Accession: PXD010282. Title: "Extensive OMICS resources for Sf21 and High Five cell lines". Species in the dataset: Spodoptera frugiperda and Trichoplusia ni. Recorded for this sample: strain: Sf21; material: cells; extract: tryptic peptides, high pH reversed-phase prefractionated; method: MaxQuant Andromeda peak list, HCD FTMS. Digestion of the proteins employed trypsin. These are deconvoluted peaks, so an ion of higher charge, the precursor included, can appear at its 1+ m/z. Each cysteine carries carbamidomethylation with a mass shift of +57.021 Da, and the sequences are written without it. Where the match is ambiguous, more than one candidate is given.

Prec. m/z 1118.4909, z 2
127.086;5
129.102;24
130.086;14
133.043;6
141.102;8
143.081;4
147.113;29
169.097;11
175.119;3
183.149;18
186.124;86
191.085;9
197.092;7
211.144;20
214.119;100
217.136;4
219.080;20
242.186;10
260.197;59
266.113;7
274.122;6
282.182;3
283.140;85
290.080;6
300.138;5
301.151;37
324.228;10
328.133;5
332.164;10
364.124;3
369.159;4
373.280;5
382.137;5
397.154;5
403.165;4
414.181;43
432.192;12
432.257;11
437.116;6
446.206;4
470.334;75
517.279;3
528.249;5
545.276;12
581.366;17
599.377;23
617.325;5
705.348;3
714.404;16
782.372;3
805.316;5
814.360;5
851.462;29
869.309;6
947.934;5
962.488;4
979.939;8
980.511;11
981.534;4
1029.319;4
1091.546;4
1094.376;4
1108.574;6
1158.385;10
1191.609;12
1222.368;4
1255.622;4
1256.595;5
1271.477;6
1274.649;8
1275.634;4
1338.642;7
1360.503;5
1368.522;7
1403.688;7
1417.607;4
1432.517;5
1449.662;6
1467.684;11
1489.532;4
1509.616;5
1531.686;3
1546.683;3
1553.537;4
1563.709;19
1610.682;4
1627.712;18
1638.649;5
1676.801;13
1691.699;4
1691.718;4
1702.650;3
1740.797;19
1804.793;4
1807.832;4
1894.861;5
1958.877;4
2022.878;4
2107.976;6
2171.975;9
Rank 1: NVSMLCEM[Oxidation]M[Oxidation]QEHDEPILK
Certainty: almost certain, 99%
Lower-ranked matches: n/a
Monoisotopic mass: 2234.9680 Da; Mass error: -0.3 ppm; Order taken from the database: N1-V2, E7-M9
Assignments: 214.119 (b2), 186.124 (a2), 283.140 (b3-H2O), 470.334 (y4), 260.197 (y2), 414.181 (b4-H2O), 301.151 (b3), 851.462 (y7), 147.113 (y1), 129.102 (y1-H2O), 599.377 (y5), 211.144 (internal PI), 219.080 (internal SM), 1740.797 (y14-CH4SO), 1627.712 (y13-CH4SO), 183.149 (internal PI-CO), 581.366 (y5-H2O), 714.404 (y6), 130.086 (y1-NH3), 545.276 (b5), 1191.609 (y10-CH4SO), 432.192 (b4), 1467.684 (y12-CH4SO), 980.511 (y8), 242.186 (y2-H2O), 332.164 (internal SML), 324.228 (internal PIL), 191.085 (internal SM-CO), 1338.642 (y11-CH4SO), 197.092 (b2-NH3), 290.080 (internal CE), 274.122 (internal LC), 437.116 (internal CEM[Oxidation]), 133.043 (C(cam) immonium), 1108.574 (y9), 528.249 (b5-NH3), 382.137 (internal EHD), 373.280 (y3), 1091.546 (y9-NH3), 1958.877 (y16-CH4SO), 2022.878 (y16), 1804.793 (y14), 403.165 (internal LCE), 962.488 (y8-H2O), 1691.699 (y13), 517.279 (a5), 1702.650 (b14-CH4SO), 1531.686 (y12), 364.124 (internal EHD-H2O)